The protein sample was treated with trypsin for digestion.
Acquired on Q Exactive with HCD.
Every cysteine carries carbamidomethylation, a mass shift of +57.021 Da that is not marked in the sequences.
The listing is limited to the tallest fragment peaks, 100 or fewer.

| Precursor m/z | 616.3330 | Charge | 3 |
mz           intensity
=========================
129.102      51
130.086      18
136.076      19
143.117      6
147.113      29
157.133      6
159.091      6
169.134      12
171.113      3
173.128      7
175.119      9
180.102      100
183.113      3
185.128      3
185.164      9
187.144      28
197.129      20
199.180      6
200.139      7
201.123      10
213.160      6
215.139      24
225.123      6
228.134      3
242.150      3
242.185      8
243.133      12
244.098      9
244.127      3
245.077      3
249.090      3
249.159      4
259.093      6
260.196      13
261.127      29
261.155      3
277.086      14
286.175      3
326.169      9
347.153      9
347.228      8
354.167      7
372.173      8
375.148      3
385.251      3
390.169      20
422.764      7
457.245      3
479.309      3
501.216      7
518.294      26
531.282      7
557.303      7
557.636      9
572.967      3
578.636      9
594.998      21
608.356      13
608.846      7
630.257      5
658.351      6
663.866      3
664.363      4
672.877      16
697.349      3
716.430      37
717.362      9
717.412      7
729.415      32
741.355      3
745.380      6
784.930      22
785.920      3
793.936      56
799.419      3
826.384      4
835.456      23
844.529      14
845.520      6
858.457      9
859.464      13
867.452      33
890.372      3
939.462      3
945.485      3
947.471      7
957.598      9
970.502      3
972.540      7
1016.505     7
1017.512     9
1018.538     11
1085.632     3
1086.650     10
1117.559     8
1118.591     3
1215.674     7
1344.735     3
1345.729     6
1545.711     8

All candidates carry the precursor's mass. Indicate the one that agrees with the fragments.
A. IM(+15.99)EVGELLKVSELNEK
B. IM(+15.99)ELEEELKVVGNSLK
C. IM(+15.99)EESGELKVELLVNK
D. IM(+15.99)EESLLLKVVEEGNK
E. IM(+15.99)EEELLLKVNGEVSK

The answer is IM(+15.99)ELEEELKVVGNSLK, option B. The b and y ion matches total 7 for A, 19 for B, 7 for C, 8 for D and 7 for E.

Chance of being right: 0.99
Explained peaks: y(1) 147.11; y(2) 260.20; y(3) 347.23; y(5) 518.29; y(7) 716.43; y(8) 844.53; y(8)++ 422.76; y(9) 957.60; y(9)++ 479.31; y(10) 1086.65; y(11)++ 608.36; y(12) 1344.74; y(12)++ 672.88; y(13)++ 729.42; y(14)++ 793.94; y(15)++ 867.45; y(15)+++ 578.64; b(2) 261.13; b(3) 390.17; b(7) 890.37; y(1)-H2O 129.10; y(1)-NH3 130.09; y(2)-H2O 242.19; y(12)-H2O++ 663.87; y(12)-NH3++ 664.36; y(14)-H2O++ 784.93; y(15)-CH4SO++ 835.46; y(15)-H2O++ 858.46; b(2)-CH4SO 197.13; b(3)-CH4SO 326.17; b(7)-CH4SO 826.38; b(8)-CH4SO 939.46; prec-CH4SO+++ 595.00; int(ELE-H2O) 354.17; int(ELE) 372.17; int(ELEE) 501.22